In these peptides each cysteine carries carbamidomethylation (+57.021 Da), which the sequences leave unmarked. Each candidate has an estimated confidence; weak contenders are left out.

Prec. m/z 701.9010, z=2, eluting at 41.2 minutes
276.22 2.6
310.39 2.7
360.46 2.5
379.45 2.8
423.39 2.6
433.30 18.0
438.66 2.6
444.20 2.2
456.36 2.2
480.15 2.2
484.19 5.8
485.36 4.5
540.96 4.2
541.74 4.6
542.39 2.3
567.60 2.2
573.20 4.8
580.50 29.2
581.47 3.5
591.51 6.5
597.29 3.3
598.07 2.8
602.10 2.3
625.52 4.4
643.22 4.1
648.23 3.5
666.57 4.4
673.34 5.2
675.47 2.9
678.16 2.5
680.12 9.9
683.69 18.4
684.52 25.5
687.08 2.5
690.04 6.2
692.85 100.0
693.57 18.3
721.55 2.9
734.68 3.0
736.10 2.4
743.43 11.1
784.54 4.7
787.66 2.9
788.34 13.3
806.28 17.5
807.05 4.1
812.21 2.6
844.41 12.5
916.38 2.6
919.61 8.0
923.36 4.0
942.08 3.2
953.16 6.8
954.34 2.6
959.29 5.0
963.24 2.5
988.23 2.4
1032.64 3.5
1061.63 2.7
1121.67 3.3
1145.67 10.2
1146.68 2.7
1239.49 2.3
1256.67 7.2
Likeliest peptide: VAAEILTNPALYK
Posterior probability: 0.99
Modified residues: none; Elemental formula: C65H107N15O19; Monoisotopic mass: 1401.7868 Da; Cleavages seen: 6 of 12; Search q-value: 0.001; Observed mass: 1401.787 Da
Peak assignments:
* 692.85 = precursor-H2O^2
* 806.28 = y7
* 788.34 = y7-H2O
* 919.61 = y8
* 1256.67 = b12
* 591.51 = y5
* 484.19 = b5
* 1032.64 = y9
* 597.29 = b6
* 423.39 = y3
* 456.36 = a5

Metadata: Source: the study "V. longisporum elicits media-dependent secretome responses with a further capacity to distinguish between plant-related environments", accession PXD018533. Source organism: Verticillium longisporum. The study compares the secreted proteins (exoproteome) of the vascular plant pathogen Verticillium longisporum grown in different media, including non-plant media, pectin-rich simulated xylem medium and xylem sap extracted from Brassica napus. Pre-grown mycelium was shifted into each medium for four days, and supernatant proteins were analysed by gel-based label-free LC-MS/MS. Experimental condition: strain: Vl43; material: culture supernatant (exoproteome); medium: simulated xylem medium; time: 4 days in test medium after 4 days pre-culture. Digested with trypsin. Peptides were fragmented with CID and the spectra were recorded on LTQ Orbitrap Velos. Expect fragment mass errors of up to 0.5 m/z.